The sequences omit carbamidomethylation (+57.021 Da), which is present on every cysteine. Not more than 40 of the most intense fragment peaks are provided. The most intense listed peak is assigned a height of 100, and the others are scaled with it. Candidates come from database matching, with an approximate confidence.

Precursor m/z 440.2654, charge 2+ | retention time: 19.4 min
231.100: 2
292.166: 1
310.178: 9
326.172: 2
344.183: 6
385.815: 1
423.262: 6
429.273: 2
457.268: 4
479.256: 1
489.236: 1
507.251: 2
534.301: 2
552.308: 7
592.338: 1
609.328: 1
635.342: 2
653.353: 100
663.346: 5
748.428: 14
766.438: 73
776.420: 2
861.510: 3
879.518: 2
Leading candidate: ILTEIYK, probability 90%; LITELYK, probability 5%
Elemental formula: C42H70N8O12
Theoretical neutral mass: 878.5113 Da
Mass error: +5.6 ppm
Matched intensity: 93%
Cleavages seen: 5 of 6
Residues the ladder does not order: Y6-K7
Annotation, assuming the first: {"231.100": "int(TE)", "292.166": "y2-H2O", "310.178": "y2", "326.172": "int(LTE-H2O)", "344.183": "int(LTE)", "423.262": "y3", "429.273": "a4", "457.268": "b4", "507.251": "int(TEIY)", "552.308": "y4", "635.342": "y5-H2O", "653.353": "y5", "748.428": "y6-H2O", "766.438": "y6", "879.518": "precursor"}

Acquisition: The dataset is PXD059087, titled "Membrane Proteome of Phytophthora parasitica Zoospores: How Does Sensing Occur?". Sample from Phytophthora nicotianae. Conditions of this sample: material: zoospore flagella membrane fraction; time: zoospore stage; medium: V8 liquid medium, then 2% water agar for 7 days, zoospores released in water; extract: membrane-enriched (Mem-PER), SDS-PAGE gel band in-gel tryptic digest. Digest: trypsin. The mass spectrometer was timsTOF Pro.